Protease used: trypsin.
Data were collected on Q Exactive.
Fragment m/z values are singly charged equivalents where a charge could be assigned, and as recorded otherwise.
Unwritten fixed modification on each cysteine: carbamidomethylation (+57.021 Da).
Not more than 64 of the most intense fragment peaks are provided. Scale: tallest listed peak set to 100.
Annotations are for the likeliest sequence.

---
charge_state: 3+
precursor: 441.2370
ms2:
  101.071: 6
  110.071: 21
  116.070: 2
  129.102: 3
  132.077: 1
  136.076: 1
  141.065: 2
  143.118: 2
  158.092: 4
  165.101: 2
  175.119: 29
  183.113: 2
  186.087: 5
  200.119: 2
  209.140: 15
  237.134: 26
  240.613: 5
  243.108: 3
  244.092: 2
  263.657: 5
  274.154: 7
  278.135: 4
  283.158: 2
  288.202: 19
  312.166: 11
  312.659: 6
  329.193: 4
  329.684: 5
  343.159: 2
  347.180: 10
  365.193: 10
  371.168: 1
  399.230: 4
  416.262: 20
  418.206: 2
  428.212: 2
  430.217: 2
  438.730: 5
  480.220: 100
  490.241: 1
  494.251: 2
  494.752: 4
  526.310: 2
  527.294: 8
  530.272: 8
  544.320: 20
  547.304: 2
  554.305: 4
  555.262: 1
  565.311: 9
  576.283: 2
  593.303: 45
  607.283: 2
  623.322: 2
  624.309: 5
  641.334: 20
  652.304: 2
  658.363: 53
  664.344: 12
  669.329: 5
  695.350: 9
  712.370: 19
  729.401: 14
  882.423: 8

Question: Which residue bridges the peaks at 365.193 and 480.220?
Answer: Gap of 115.027 observed, consistent with residue mass 115.027 for aspartate (D).

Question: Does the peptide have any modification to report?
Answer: Modifications to report: none.

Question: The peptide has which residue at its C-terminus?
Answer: Arginine, R.

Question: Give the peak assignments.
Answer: 480.220 (b4); 658.363 (y5); 593.303 (b5); 175.119 (y1); 237.134 (b2); 110.071 (imm H); 416.262 (y3); 544.320 (y4); 641.334 (y5-NH3); 712.370 (y6-NH3); 288.202 (y2); 209.140 (a2); 729.401 (y6); 664.344 (b6); 347.180 (b3-H2O); 365.193 (b3); 565.311 (a5); 527.294 (y4-NH3); 101.071 (imm Q); 240.613 (b4 2+); 329.684 (y5 2+); 186.087 (int. AN); 158.092 (y1-NH3); 243.108 (int. NQ); 343.159 (int. VQD); 576.283 (b5-NH3); 200.119 (y3-NH3 2+); 526.310 (y4-H2O); 244.092 (int. QD); 428.212 (int. QDLA); 371.168 (int. NQQ)

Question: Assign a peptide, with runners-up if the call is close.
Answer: HVQDLANQQIR, high

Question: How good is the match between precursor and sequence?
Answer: The m/z calculates to 441.2372, so the error is -0.5 ppm.

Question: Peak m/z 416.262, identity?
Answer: m/z 416.262: y3, the last 3 residues (QIR), charge 1+.

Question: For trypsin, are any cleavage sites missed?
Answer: Zero missed sites.

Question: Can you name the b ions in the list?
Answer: b2, b3, b4, b5 and b6.